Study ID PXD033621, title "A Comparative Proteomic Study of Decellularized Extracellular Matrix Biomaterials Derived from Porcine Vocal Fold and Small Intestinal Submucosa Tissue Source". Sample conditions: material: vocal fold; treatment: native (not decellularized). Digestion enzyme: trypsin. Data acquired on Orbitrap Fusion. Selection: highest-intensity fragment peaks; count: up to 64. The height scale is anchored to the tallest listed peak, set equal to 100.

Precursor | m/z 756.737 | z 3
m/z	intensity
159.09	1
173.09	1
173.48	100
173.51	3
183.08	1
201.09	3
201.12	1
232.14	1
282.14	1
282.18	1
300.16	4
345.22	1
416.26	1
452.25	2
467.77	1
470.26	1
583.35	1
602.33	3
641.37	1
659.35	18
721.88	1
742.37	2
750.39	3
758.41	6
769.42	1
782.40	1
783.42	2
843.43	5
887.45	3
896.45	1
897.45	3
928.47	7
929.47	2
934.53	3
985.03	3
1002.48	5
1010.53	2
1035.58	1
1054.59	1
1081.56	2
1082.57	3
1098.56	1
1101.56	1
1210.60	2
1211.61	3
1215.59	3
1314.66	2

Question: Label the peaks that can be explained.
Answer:
232.14 → y2
345.22 → y3
416.26 → y4
602.33 → y6
659.35 → y7
758.41 → y8
887.45 → y9
1002.48 → y10
1101.56 → y11
1215.59 → y12
1314.66 → y13
721.88 → y14++
750.39 → y15++
843.43 → y16++
928.47 → y18++
985.03 → y19++
201.09 → b2
300.16 → b3
470.26 → b5
583.35 → b6
769.42 → b7
183.08 → b2-H2O
282.14 → b3-H2O
452.25 → b5-H2O
1010.53 → b20-NH3++
173.09 → a2
159.09 → imm(W)

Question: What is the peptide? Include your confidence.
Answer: EAVLGLWGKVNVDEVGGEALGR [high, 99%]